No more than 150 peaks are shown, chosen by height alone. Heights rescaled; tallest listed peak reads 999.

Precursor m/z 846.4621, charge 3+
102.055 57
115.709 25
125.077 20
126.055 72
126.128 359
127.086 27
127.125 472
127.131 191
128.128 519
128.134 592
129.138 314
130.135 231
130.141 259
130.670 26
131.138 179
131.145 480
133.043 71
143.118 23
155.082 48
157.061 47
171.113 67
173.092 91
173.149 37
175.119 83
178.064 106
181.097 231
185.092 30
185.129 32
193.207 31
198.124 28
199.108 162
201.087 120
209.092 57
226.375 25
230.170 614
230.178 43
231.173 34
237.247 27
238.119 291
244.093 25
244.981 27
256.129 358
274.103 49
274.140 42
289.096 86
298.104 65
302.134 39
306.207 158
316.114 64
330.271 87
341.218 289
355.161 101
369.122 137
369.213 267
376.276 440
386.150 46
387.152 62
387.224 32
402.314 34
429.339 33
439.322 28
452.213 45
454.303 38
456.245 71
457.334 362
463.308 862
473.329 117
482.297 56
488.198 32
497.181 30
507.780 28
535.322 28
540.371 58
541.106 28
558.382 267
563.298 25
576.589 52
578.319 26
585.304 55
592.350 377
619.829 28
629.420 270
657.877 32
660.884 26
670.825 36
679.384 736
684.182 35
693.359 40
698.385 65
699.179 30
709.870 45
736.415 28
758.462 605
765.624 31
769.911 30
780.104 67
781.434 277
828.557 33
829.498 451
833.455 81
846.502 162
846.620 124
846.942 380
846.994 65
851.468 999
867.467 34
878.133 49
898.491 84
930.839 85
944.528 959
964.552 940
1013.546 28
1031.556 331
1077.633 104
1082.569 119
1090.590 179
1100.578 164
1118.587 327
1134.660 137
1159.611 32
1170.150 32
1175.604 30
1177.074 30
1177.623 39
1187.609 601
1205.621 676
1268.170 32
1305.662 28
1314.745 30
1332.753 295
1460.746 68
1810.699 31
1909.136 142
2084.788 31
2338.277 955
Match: K(tmt)VTAEADSSSPTGILATSESK(tmt)
Confidence in the match: 99%
Modifications: a TMT 6/10/11-plex tag on K1 and a TMT 6/10/11-plex tag on K21
Molecular formula: C102[13C]8H187N25[15N]2O40
Backbone bonds with an ion: 17 of 20
From protein: Shootin-1 (SHTN1, A0MZ66)
Protein positions: 485-505
Protein's organism: Homo sapiens
Precursor neutral mass: 2536.364 Da
Order not fixed by the main ion series: K1-V2, P11-T12, A16-T17
Fragment ions: 851.468: y6+, 944.528: b7+, 964.552: y7+, 463.308: y2+, 679.384: y4+, 1205.621: b10+, 230.170: whole tag, 758.462: b5+, 1187.609: b10-H2O+, 128.134: reporter ion, 128.128: reporter ion, 131.145: reporter ion, 127.125: reporter ion, 829.498: b6+, 376.276: y1+, 592.350: y3+, 457.334: b2+, 126.128: reporter ion, 256.129: internal PTG, 1031.556: b8+, 1118.587: b9+, 129.138: reporter ion, 1332.753: y11+, 238.119: internal PTG-H2O, 629.420: b4+, 558.382: b3+, 369.213: internal PTGI, 130.141: reporter ion, 181.097: internal PT-H2O, 130.135: reporter ion, 127.131: reporter ion, 131.138: reporter ion, 1090.590: a9+, 1100.578: b9-H2O+, 199.108: internal PT, 306.207: b4-H2O++, 1134.660: y9+, 201.087: internal AE, 1077.633: y8+, 173.092: internal TA, 330.271: a1+, 833.455: y6-H2O+, 1460.746: b13+, 171.113: internal GI, 298.104: internal EAD-H2O, 316.114: internal EAD, 387.152: internal AEAD, 540.371: b3-H2O+, 102.055: Imm-E, 482.297: internal PTGIL, 274.103: internal ADS, 155.082: internal TA-H2O, 693.359: b12-H2O++, 302.134: internal TAE, 1177.623: a10+, 231.173: whole tag M+1, 429.339: a2+, 185.129: internal LA, 657.877: y11-H2O++, 185.092: internal SP, 1314.745: y11-H2O+, 439.322: b2-H2O+, 1013.546: b8-H2O+, 143.118: internal GI-CO

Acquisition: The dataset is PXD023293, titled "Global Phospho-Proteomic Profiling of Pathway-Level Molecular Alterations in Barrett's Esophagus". Taxonomy: Homo sapiens. Sample details: material: esophageal biopsy; multiplexed: Barrett's esophagus, paired adjacent normal and non-Barrett's control biopsies. Enzymatic digestion was performed using trypsin. Measurements were performed with Q Exactive HF-X as the instrument. Peaks come from MaxQuant's processed lists, in which most multiply charged fragments are given as 1+.